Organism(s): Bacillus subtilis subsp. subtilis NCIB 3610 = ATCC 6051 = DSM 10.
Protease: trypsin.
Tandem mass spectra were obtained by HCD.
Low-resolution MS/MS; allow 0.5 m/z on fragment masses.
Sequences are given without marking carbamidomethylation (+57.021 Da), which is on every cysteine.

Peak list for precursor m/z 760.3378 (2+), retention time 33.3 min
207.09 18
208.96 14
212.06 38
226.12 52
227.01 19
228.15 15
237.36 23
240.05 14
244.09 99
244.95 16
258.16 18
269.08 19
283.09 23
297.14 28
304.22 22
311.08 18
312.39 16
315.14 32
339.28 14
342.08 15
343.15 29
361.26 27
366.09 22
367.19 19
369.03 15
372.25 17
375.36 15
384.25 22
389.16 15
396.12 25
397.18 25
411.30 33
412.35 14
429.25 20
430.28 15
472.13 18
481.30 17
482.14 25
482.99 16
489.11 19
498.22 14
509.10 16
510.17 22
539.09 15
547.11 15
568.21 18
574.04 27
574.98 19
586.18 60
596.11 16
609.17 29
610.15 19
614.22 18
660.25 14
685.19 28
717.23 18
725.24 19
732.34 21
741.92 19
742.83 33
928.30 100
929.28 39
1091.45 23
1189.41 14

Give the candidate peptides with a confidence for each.
ENANYPNMPNMPK
How sure: 99%

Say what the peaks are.
226.12 = y2-H2O+ or b2-H2O+ | 244.09 = y2+ or b2+ | 297.14 = b3-H2O+ | 315.14 = b3+ | 375.36 = y3+ | 411.30 = b4-H2O+ | 429.25 = b4+ | 472.13 = y4-NH3+ | 489.11 = y4+ | 568.21 = y5-H2O+ | 574.04 = b5-H2O+ | 586.18 = y5+ | 717.23 = y6+ | 928.30 = y8+ | 929.28 = y8+ iso1 | 1091.45 = y9+

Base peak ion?
The peak at m/z 928.30 is y8+: the last 8 residues (PNMPNMPK), charge 1+.

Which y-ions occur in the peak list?
y3, y4, y5, y6, y8 and y9.

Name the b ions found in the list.
b3 and b4.